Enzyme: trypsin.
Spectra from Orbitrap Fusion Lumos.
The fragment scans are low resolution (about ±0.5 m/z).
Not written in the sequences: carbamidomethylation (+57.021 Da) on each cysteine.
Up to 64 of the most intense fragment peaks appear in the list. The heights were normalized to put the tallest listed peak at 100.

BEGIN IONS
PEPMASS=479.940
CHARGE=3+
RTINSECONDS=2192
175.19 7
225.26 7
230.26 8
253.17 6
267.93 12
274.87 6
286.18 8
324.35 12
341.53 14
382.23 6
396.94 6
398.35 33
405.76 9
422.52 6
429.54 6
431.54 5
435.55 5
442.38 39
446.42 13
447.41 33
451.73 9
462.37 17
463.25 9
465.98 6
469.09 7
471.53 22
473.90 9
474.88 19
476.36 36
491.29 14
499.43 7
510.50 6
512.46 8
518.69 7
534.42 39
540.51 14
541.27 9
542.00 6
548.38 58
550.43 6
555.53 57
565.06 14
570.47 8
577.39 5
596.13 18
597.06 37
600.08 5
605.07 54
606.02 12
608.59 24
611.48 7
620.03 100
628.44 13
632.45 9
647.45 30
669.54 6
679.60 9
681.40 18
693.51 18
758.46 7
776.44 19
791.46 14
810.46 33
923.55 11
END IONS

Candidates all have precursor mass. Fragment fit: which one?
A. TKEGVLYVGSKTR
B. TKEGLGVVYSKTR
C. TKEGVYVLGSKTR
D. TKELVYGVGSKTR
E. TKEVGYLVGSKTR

Chosen: A (TKEGVLYVGSKTR).

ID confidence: confident, 99%
Annotation:
m/z 175.19: y(1)
m/z 230.26: b(2)
m/z 274.87: y(5)(2+)
m/z 324.35: y(6)(2+)
m/z 405.76: y(7)(2+)
m/z 462.37: y(8)(2+)
m/z 491.29: y(4)
m/z 540.51: y(10)(2+)
m/z 548.38: y(5)
m/z 605.07: y(11)(2+)
m/z 628.44: b(6)
m/z 632.45: b(12)(2+)
m/z 647.45: y(6)
m/z 791.46: b(7)
m/z 810.46: y(7)
m/z 923.55: y(8)